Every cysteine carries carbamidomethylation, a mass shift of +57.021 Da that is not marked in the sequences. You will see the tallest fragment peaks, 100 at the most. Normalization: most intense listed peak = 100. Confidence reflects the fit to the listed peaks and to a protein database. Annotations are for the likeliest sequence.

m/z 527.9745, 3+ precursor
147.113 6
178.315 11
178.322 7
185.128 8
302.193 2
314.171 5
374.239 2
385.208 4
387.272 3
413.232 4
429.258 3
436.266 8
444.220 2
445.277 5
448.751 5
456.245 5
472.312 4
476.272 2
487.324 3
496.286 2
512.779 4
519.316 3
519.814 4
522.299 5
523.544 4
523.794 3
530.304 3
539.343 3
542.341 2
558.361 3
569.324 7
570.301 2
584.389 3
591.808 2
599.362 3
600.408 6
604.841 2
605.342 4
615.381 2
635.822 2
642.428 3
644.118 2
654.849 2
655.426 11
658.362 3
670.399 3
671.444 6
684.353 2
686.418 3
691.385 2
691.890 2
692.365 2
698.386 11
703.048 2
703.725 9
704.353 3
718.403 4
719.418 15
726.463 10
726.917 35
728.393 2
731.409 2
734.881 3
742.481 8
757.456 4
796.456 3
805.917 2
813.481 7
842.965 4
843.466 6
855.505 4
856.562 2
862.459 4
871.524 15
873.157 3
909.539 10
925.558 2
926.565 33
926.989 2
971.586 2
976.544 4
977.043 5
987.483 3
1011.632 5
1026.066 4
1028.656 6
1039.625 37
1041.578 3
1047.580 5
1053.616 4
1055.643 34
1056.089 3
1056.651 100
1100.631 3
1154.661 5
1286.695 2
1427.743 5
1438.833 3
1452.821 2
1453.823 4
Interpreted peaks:
- y1, 147.113
- c2, 302.193
- y3, 374.239
- b7++, 413.232
- z4, 429.258
- y4, 445.277
- b8++, 448.751
- b9++, 512.779
- precursor-NH3+++, 522.299
- c4, 530.304
- z5, 542.341
- y5, 558.361
- b10++, 569.324
- b11++, 604.841
- c5, 658.362
- z6, 670.399
- y6, 686.418
- b13++, 718.403
- z13++, 719.418
- c13++, 726.917
- c6-H, 728.393
- y7, 757.456
- z9, 925.558
- z9+H, 926.565
- c9, 1041.578
- z10, 1053.616
- c10, 1154.661
- z13+H, 1438.833
- c13, 1452.821
- c13 iso1, 1453.823
Top candidate: QRLDQALAQLAVQK
Est. probability: 0.99
Chemical formula: C68H120N22O21
Mass error: +1.2 ppm
Matched intensity: 28%
Bonds covered: 10 of 13
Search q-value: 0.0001
Observed mass: 1580.902 Da
Further peaks fit a co-eluting peptide: LAEAALNLIK, 2+, precursor 528.33. Ions: b2 185.128, b3 314.171, b4 385.208, b5 456.245, y4 487.324, y5 600.408, y6 671.444, y7 742.481, b8 796.456, y8 871.524, b9 909.539

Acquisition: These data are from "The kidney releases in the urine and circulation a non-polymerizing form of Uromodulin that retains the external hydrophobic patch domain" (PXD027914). The digest was prepared with trypsin. Spectra were acquired by EThcD fragmentation.